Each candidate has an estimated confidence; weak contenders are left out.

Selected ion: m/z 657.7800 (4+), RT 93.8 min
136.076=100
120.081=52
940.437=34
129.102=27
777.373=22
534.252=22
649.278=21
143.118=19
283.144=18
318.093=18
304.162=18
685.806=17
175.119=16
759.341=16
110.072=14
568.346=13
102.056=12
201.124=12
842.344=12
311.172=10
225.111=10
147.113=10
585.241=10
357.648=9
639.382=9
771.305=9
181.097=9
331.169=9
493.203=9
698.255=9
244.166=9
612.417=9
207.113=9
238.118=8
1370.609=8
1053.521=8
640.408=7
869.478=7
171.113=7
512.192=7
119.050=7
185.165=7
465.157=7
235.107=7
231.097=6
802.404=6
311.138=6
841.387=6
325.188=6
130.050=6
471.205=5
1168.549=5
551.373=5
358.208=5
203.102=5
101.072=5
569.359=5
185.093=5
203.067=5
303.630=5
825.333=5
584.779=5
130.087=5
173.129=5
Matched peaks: {"175.119": "y1", "304.162": "y2", "534.252": "y4", "649.278": "y5", "777.373": "y6", "940.437": "y7", "1053.521": "y8", "1168.549": "y9", "584.779": "y9++", "1370.609": "y11", "685.806": "y11++", "759.341": "y12++", "203.067": "int. SD", "203.102": "int. TE-CO", "207.113": "int. AY-CO", "231.097": "int. TE", "235.107": "int. AY", "283.144": "int. YF-CO", "311.138": "int. YF", "318.093": "int. SDD", "101.072": "imm. Q", "102.056": "imm. E", "120.081": "imm. F", "136.076": "imm. Y"}
Putative peptide: [+42.0106]-M[+15.9949]VQC[+57.0215]NEGAYFSDDIYKDTEER (confidence 0.99)
PTMs: acetylation on the N-terminus, oxidation on M1 and carbamidomethylation on C4
Elemental formula: C110H162N28O43S2
Error: +4.4 ppm
Source protein: GTPase IMAP family member 7 (GIMAP7, Q8NHV1)
Protein positions: 192-212
Species: Homo sapiens
Order taken from the database: M1-Y9, S11-D12, T18-E19

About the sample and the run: The sample was prepared from Homo sapiens. Experimental condition: material: peripheral blood mononuclear cells; treatment: inflammatory stimulation; extract: cytoplasmic protein fraction; method: Q Exactive, shotgun LC-MS/MS. enzyme=trypsin. Tandem mass spectra were obtained by HCD.